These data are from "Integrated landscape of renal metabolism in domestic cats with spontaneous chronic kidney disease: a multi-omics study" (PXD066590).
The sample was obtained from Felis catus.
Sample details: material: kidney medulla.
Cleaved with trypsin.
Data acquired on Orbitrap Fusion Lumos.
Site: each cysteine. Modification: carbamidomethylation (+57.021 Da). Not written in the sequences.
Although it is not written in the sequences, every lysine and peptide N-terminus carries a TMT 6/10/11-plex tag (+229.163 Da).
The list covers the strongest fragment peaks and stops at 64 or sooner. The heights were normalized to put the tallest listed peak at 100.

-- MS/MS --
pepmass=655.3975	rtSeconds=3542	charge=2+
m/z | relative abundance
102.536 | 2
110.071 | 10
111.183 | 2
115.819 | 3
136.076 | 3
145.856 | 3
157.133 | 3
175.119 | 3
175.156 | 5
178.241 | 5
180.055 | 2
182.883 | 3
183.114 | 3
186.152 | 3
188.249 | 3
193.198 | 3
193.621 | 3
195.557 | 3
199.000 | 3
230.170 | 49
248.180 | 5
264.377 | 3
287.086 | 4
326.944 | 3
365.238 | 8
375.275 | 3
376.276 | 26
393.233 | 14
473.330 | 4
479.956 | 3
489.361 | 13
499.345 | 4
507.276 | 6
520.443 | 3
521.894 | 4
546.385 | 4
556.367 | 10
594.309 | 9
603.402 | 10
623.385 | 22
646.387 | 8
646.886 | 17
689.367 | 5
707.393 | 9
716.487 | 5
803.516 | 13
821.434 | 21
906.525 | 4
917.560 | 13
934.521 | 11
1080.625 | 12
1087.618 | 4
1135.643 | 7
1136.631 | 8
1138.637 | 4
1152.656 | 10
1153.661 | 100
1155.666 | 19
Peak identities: 136.076 is imm(Y), 230.170 is cleaved tag, 365.238 is a1, 376.276 is y1, 393.233 is b1, 489.361 is y2, 507.276 is b2, 594.309 is b3, 603.402 is y3, 646.387 is parent-H2O^2+, 646.886 is parent-NH3^2+, 707.393 is b4, 716.487 is y4, 803.516 is y5, 821.434 is b5, 906.525 is a6, 917.560 is y6, 934.521 is b6
Putative IDs:
1. YNSLNLK - 99%
Modified residues: only the fixed ones
Formula: C54[13C]8H102N12[15N]2O16
Precursor error: -0.2 ppm
Explained intensity: 44%
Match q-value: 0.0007
Species: Felis catus
Neutral mass: 1308.780 Da
Order not shown by the fragments: none